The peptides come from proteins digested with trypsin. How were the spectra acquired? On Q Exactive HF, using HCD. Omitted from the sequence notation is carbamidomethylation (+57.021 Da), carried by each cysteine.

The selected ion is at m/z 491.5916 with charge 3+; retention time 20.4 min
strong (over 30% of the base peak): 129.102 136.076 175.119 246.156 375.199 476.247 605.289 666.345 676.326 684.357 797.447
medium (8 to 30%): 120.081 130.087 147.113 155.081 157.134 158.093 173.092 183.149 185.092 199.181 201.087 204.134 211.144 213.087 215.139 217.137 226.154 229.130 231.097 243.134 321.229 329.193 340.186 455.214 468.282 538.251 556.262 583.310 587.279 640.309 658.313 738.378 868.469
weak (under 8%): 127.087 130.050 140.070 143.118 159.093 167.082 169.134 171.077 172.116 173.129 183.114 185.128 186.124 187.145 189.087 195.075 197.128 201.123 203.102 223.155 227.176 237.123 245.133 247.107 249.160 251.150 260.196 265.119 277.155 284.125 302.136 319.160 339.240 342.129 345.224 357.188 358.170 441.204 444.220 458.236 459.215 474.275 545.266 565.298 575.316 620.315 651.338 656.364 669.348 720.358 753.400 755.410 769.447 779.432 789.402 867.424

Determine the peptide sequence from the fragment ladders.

In neutral form, the 3+ precursor at m/z 491.5916 has a mass of 1471.753 Da.

The y series is read from the C-terminus and starts from water plus a proton (19.018):
y1 175.119: +156.101 = R
y2 246.156: +71.037 = A
y3 375.199: +129.043 = E
y4 476.247: +101.048 = T
y5 605.289: +129.042 = E
y6 676.326: +71.037 = A
Delta (MH+ - last y): 796.43 = residues left unassigned

Start at 1.007 (a proton) and follow the b series from the N-terminus:
b2 226.154: +225.147 = a gap (could be K + P, in either order)
b3 339.240: +113.086 = L/I
b4 468.282: +129.042 = E
b5 583.310: +115.028 = D
b6 684.357: +101.047 = T
b7 797.447: +113.090 = L/I

Together the steps give {225.147}LEDTLAETEAR, with each open stretch written as its mass. I and L are not distinguished.

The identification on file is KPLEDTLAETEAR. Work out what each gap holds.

Gap 225.147 -> KP (225.148)
Whole peptide: calculated 1471.752 Da, measured 1471.753.

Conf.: 99%
Ions assigned: 157.134 = int(LA-CO), 158.093 = y1-NH3+, 173.092 = int(AE-CO), 175.119 = y1+, 183.149 = int(PL-CO), 185.128 = int(LA), 187.145 = int(TL-CO), 197.128 = int(TL-H2O), 201.087 = int(AE), 203.102 = int(ET-CO), 211.144 = int(PL), 213.087 = int(ET-H2O), 215.139 = int(TL), 226.154 = b2+, 229.130 = y2-NH3+, 231.097 = int(ET), 243.134 = int(LE), 246.156 = y2+, 284.125 = int(AET-H2O), 302.136 = int(AET), 321.229 = b3-H2O+, 339.240 = b3+, 340.186 = int(PLE), 357.188 = y3-H2O+, 358.170 = y3-NH3+, 375.199 = y3+, 455.214 = int(PLED), 458.236 = y4-H2O+, 459.215 = y4-NH3+, 468.282 = b4+, 476.247 = y4+, 556.262 = int(PLEDT), 565.298 = b5-H2O+, 583.310 = b5+, 587.279 = y5-H2O+, 605.289 = y5+, 656.364 = a6+, 658.313 = y6-H2O+, 666.345 = b6-H2O+, 669.348 = int(PLEDTL), 676.326 = y6+, 684.357 = b6+, 769.447 = a7+, 779.432 = b7-H2O+, 797.447 = b7+